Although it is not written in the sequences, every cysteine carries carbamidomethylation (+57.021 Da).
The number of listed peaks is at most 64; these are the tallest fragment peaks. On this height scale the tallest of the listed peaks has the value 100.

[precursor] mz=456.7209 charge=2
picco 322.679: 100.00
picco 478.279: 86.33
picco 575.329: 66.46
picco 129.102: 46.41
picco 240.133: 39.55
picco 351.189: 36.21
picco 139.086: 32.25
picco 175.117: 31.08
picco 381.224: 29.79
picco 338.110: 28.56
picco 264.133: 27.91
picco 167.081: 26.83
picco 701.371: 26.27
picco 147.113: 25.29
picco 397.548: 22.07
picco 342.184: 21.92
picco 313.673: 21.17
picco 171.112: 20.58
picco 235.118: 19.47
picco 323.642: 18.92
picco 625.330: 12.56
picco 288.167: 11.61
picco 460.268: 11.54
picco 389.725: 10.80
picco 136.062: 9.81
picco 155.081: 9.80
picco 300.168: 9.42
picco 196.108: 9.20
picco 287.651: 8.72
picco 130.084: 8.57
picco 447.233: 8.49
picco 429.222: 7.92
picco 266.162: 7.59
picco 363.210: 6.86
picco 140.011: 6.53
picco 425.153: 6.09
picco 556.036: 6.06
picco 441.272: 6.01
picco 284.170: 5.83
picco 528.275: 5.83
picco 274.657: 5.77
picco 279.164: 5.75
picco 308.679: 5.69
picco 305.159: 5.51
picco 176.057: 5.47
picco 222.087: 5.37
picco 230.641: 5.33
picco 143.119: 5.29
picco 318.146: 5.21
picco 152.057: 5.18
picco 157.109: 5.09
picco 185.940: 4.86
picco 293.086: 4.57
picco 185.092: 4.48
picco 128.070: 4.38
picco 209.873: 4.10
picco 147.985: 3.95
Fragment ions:
y1: 147.113
y2: 284.170
y3: 381.224
y4: 478.279
y5: 575.329
y5++: 288.167
b2: 171.112
b3: 338.110
y1-H2O: 129.102
y1-NH3: 130.084
y2-H2O: 266.162
y3-H2O: 363.210
y4-H2O: 460.268
y6-H3PO4++: 322.679
y7-H3PO4: 701.371
y7-H3PO4++: 351.189
b3-H3PO4: 240.133
a2: 143.119
internal-PH: 235.118
internal-PPPH: 429.222
Rank 1: LGS(+79.97)PPPHK [0.99]
PTMs: phosphorylation on S3
Elemental formula: C38H62N11O13P
Calculated monoisotopic mass: 911.4266 Da
Precursor error: +0.7 ppm
Matched intensity: 60%
Cleavages seen: 6 of 7
From protein: Switch-associated protein 70 (SWAP70, Q9UH65)
Protein positions: 310-317
Taxon: Homo sapiens

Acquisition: In terms of species, the sample is from Homo sapiens. Recorded for this sample: material: cancer cell line. Protein cleavage by trypsin. For these measurements the instrument was Q Exactive Plus.